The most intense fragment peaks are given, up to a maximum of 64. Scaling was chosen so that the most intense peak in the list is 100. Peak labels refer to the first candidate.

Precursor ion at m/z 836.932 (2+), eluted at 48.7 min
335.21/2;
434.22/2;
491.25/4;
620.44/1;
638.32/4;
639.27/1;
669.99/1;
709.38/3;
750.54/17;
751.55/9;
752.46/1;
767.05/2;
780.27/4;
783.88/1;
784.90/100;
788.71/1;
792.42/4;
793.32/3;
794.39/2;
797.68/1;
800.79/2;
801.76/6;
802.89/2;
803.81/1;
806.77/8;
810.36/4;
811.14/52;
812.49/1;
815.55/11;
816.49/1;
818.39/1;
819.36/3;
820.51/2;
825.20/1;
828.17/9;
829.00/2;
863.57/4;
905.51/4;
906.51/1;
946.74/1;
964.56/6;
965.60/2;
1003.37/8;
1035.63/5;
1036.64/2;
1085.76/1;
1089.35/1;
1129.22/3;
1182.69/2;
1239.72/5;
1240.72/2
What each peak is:
* 335.21 = b_2
* 434.22 = b_3
* 491.25 = b_4
* 638.32 = b_5
* 639.27 = b_5 isotope
* 709.38 = b_6
* 750.54 = y_6
* 792.42 = b_7-H2O
* 810.36 = b_7
* 828.17 = precursor-H2O 2+
* 863.57 = y_7
* 905.51 = b_8-H2O
* 964.56 = y_8
* 965.60 = y_8 isotope
* 1035.63 = y_9
* 1036.64 = y_9 isotope
* 1182.69 = y_10
* 1239.72 = y_11
* 1240.72 = y_11 isotope
Top candidate: (carb)-QYVGFATLPNQVHR
Conf.: 85%
Also possible: none found
Molecular formula: C75H113N23O21
Calculated monoisotopic mass: 1671.8481 Da
Share of listed intensity explained: 25%
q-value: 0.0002
Order not fixed by the main ion series: Q1-Y2, P9-R14

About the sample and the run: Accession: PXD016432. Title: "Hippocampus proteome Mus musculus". The biological material was derived from Mus musculus. Proteins were digested with trypsin. The spectra come from Orbitrap Fusion ETD, and fragmentation was by CID. Fragment m/z values are accurate only to about 0.5.